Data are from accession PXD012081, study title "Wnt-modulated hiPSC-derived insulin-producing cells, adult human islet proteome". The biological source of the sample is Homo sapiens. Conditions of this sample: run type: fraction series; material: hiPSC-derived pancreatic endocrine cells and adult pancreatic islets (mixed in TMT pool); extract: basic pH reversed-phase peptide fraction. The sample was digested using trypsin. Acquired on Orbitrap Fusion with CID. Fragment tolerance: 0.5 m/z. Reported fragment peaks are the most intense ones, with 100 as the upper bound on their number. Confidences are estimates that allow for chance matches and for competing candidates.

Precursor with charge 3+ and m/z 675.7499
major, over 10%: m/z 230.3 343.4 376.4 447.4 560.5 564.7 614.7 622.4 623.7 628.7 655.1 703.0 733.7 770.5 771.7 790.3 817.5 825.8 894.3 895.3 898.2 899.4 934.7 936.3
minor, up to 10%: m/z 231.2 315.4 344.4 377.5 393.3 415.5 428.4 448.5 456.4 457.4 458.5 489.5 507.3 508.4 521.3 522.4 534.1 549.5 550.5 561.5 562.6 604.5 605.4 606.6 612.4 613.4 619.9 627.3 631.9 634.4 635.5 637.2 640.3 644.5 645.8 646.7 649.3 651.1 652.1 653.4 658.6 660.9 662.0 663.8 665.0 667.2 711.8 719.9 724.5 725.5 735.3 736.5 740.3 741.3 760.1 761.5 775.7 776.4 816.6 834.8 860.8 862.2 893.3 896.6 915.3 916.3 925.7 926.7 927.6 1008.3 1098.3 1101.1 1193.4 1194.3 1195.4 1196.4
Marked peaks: {"y1 +K[+229.1629]": 376.4, "y2 +A": 447.4, "y3 +L": 560.5, "y5 +PL": 770.5, "y6++ +K[+229.1629]": 564.7, "y7++ +Y": 645.8, "y8++ +I": 703.0, "y9++ +D": 760.1, "b1 +[+229.1629]-Y": 393.3, "b2 +N": 507.3, "b3 +D": 622.4, "b4 +I": 735.3, "b6++ +YK[+229.1629]": 628.7, "b8++ +PL": 733.7, "b9++ +L": 790.3, "b10++ +A": 825.8, "b8-H2O++": 724.5, "y1 isotope": 377.5, "y2 isotope": 448.5, "y3 isotope": 561.5, "b4 isotope": 736.5}
Call: [+229.1629]-YNDIYK[+229.1629]PLLAK[+229.1629], probability 0.99
Modified residues: a TMT 6/10/11-plex tag on the N-terminus, a TMT 6/10/11-plex tag on K6 and a TMT 6/10/11-plex tag on K11
Theoretical neutral mass: 2024.2279 Da
Precursor error: -0.0 ppm
Share of listed intensity explained: 44%
Bond coverage: 9 of 10
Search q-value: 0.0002
Source protein: Nucleosome assembly protein 1-like 5 (NAP1L5, Q96NT1)
Residues: 109-119
Species: Homo sapiens
Stretches of unproven order: P7-L8